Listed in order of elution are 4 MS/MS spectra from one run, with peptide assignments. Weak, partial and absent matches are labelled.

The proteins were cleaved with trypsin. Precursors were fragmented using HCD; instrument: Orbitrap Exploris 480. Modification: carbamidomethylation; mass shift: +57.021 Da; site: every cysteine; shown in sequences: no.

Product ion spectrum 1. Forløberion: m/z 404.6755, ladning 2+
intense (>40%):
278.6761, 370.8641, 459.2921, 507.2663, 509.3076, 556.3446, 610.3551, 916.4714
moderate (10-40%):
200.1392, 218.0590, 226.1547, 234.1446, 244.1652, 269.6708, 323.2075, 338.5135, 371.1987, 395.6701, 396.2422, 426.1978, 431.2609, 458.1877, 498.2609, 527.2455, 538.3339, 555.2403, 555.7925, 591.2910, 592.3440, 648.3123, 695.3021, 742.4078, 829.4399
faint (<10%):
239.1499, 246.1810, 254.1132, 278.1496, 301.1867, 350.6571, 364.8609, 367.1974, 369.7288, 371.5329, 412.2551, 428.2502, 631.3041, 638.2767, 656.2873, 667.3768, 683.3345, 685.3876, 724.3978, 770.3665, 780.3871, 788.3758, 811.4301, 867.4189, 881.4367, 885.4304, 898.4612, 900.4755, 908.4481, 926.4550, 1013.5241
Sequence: CGCGGAVK (strong, 90%)
Precursor mass error: -0.4 ppm
Peaks accounted for:
- 218.0590: b2
- 246.1810: y2
- 395.6701: parent-H2O 2+
- 431.2609: y5
- 591.2910: y6
- 648.3123: y7

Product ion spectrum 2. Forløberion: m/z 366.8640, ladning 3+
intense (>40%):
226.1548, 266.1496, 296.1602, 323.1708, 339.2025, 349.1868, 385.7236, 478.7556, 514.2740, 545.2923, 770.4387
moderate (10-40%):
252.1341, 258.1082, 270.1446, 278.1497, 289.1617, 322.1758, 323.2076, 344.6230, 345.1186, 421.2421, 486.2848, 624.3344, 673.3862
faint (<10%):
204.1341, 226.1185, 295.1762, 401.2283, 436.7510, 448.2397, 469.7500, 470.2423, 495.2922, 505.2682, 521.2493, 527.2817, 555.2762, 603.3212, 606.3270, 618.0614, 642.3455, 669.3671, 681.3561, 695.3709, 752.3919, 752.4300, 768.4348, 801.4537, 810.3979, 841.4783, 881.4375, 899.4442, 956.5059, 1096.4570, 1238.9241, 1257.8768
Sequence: AADAPKPTAEK (very strong, 99%)
Precursor mass error: -1.4 ppm
Peaks accounted for:
- 252.1341: int. PTA-H2O
- 258.1082: b3
- 270.1446: int. PTA
- 323.2076: int. PKP
- 385.7236: y7 2+
- 421.2421: y8 2+
- 448.2397: y4
- 469.7500: y9-H2O 2+
- 470.2423: y9-NH3 2+
- 478.7556: y9 2+
- 495.2922: int. PKPTA
- 505.2682: y10-H2O 2+
- 514.2740: y10 2+
- 527.2817: y5-H2O
- 545.2923: y5
- 624.3344: int. PKPTAE
- 673.3862: y6
- 752.3919: b8
- 752.4300: y7-H2O
- 770.4387: y7
- 841.4783: y8
- 956.5059: y9

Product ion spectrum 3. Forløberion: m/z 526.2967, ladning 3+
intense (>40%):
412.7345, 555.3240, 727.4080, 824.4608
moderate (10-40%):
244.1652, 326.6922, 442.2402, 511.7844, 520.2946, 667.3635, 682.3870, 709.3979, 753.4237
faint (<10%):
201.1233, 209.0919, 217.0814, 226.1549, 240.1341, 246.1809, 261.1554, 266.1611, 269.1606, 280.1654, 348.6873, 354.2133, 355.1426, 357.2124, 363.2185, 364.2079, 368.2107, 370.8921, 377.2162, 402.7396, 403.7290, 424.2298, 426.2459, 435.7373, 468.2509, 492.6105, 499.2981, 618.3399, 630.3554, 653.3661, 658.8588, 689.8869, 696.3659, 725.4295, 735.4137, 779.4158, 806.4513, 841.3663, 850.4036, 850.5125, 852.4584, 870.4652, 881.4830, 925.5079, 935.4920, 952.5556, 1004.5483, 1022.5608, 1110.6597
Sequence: FVSPPPKALKSYSR (very weak, 35%)
Peaks accounted for:
- 226.1549: int. PK
- 368.2107: b7-H2O 2+
- 377.2162: b7 2+
- 403.7290: b8-H2O 2+
- 412.7345: b8 2+
- 520.2946: parent-H2O 3+
- 725.4295: a7
- 735.4137: b7-H2O
- 753.4237: b7
- 806.4513: b8-H2O
- 824.4608: b8
- 952.5556: y8

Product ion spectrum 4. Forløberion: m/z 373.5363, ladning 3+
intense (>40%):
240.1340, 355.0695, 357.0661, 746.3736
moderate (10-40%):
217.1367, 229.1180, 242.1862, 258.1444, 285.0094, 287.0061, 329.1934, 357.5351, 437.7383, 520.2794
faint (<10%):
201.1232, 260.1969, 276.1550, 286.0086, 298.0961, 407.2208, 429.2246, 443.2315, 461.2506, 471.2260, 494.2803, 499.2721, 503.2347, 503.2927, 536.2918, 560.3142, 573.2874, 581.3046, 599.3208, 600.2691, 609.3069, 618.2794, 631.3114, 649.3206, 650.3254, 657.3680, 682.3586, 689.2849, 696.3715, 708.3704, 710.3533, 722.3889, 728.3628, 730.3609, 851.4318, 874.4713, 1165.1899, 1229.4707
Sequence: MLKPEMIEK (very strong, 99%)
Precursor mass error: -0.4 ppm
Peaks accounted for:
- 217.1367: a2
- 258.1444: y2-H2O
- 276.1550: y2
- 429.2246: y7-NH3 2+
- 437.7383: y7 2+
- 471.2260: int. PEMI
- 494.2803: y8 2+
- 520.2794: y4
- 581.3046: b5-H2O
- 599.3208: b5
- 600.2691: int. PEMIE
- 631.3114: y5-H2O
- 649.3206: y5
- 728.3628: y6-H2O
- 730.3609: b6
- 746.3736: y6
- 874.4713: y7